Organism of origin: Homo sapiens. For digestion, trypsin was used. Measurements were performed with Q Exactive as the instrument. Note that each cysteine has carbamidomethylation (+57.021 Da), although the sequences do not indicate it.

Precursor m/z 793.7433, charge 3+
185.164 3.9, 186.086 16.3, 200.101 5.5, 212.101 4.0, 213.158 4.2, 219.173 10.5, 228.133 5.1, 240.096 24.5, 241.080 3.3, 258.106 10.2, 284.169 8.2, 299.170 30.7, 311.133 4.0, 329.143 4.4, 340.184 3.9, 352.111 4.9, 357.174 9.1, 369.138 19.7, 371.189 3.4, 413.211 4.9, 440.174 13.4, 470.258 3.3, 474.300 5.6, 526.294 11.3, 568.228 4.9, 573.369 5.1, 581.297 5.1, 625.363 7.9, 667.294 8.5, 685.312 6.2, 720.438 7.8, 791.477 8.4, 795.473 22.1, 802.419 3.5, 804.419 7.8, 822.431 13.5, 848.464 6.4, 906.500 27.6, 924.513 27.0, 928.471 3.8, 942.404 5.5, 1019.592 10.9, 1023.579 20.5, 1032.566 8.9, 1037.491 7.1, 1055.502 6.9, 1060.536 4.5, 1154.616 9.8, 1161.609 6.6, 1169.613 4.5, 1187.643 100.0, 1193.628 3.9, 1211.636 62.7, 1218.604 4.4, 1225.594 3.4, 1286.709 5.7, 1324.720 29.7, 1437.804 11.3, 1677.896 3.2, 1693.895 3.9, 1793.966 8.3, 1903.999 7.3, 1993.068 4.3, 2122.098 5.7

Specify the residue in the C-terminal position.
Residue: lysine (K).

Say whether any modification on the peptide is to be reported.
No reportable modification.

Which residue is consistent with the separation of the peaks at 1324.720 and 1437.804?
The observed gap, 113.084, agrees with the residue mass of leucine or isoleucine (L/I), 113.084.

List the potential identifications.
EQEAQVEQLLGMVEGLVLEHK - 99%

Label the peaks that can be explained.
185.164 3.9 int(LV-CO), 186.086 16.3 ?, 200.101 5.5 int(AQ), 212.101 4.0 ?, 213.158 4.2 int(LV), 219.173 10.5 ?, 228.133 5.1 int(QV), 240.096 24.5 b2-H2O+, 241.080 3.3 b2-NH3+, 258.106 10.2 b2+, 284.169 8.2 y2+, 299.170 30.7 int(AQV), 311.133 4.0 int(QEA-H2O), 329.143 4.4 int(QEA), 340.184 3.9 ?, 352.111 4.9 ?, 357.174 9.1 int(QVE), 369.138 19.7 b3-H2O+, 371.189 3.4 int(EQL), 413.211 4.9 y3+, 440.174 13.4 b4-H2O+, 470.258 3.3 int(VEQL), 474.300 5.6 ?, 526.294 11.3 y4+, 568.228 4.9 b5-H2O+, 573.369 5.1 ?, 581.297 5.1 ?, 625.363 7.9 y5+, 667.294 8.5 b6-H2O+, 685.312 6.2 b6+, 720.438 7.8 y6-H2O+, 791.477 8.4 ?, 795.473 22.1 y7+, 802.419 3.5 ?, 804.419 7.8 ?, 822.431 13.5 ?, 848.464 6.4 ?, 906.500 27.6 y8-H2O+, 924.513 27.0 y8+, 928.471 3.8 ?, 942.404 5.5 b8+, 1019.592 10.9 ?, 1023.579 20.5 y9+, 1032.566 8.9 ?, 1037.491 7.1 b9-H2O+, 1055.502 6.9 b9+, 1060.536 4.5 ?, 1154.616 9.8 y10+, 1161.609 6.6 ?, 1169.613 4.5 ?, 1187.643 100.0 ?, 1193.628 3.9 y11-H2O+, 1211.636 62.7 y11+, 1218.604 4.4 ?, 1225.594 3.4 b11+, 1286.709 5.7 ?, 1324.720 29.7 y12+, 1437.804 11.3 y13+, 1677.896 3.2 ?, 1693.895 3.9 ?, 1793.966 8.3 y16+, 1903.999 7.3 y17-H2O+, 1993.068 4.3 y18+, 2122.098 5.7 y19+

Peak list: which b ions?
b2, b6, b8, b9 and b11.

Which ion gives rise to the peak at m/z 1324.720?
The annotation at m/z 1324.720 is y12+, which stands for the last 12 residues (LGMVEGLVLEHK), charge 1+.

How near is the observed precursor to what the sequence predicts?
From the calculated m/z, 793.7457, an error of -3.0 ppm follows.